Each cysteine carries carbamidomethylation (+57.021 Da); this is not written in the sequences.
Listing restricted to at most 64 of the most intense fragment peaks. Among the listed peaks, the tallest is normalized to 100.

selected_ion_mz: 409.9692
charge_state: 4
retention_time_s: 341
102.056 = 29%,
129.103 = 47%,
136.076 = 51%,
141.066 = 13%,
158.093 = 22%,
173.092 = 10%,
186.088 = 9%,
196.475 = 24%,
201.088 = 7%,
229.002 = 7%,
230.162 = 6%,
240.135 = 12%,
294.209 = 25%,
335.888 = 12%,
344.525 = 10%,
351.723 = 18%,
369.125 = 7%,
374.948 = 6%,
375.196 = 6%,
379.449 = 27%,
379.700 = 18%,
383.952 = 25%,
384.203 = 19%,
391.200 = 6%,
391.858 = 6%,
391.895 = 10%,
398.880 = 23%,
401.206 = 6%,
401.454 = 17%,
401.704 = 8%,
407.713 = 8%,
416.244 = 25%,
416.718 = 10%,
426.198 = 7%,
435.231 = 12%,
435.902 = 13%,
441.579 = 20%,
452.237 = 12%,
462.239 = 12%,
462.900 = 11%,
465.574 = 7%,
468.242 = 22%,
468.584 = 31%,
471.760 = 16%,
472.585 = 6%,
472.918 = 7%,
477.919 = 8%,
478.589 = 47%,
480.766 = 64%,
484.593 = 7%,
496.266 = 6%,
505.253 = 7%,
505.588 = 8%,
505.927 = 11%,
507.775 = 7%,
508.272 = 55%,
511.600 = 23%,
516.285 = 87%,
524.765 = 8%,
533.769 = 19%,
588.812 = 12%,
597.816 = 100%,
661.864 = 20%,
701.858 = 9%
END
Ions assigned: 102.056: imm. E | 129.103: y1-H2O | 136.076: imm. Y | 158.093: a2 | 173.092: int. AE-CO | 186.088: b2 | 196.475: y4 3+ | 201.088: int. AE | 294.209: y4 2+ | 344.525: y8 3+ | 351.723: y5 2+ | 398.880: y9 3+ | 416.244: y6 2+ | 426.198: b4-NH3 | 441.579: y10 3+ | 471.760: y7-H2O 2+ | 480.766: y7 2+ | 484.593: y11 3+ | 507.775: y8-NH3 2+ | 508.272: y12 3+ | 516.285: y8 2+ | 588.812: y9-H2O 2+ | 597.816: y9 2+ | 661.864: y10 2+
Putative peptide: NAEKYAEEDRRKK
Confidence: almost certain, 99%
Other contenders: -
Formula: C68H113N23O24
Calculated mass: 1635.8329 Da
Error: +9.0 ppm
Taxon: Homo sapiens
Residues whose order the peaks leave open: R10-K13

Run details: The sample derives from Homo sapiens. Recorded for this sample: strain: SH-SY5Y; material: cells; genotype: tetracycline-inducible TrkA expression, induced; treatment: NGF, unstimulated control (SILAC mix); method: Q Exactive, triple SILAC labelling; extract: TrkA interactome pull-down; silac time points: 0, 5, 10 min. Protein digestion was performed with trypsin. MS/MS fragmentation: HCD.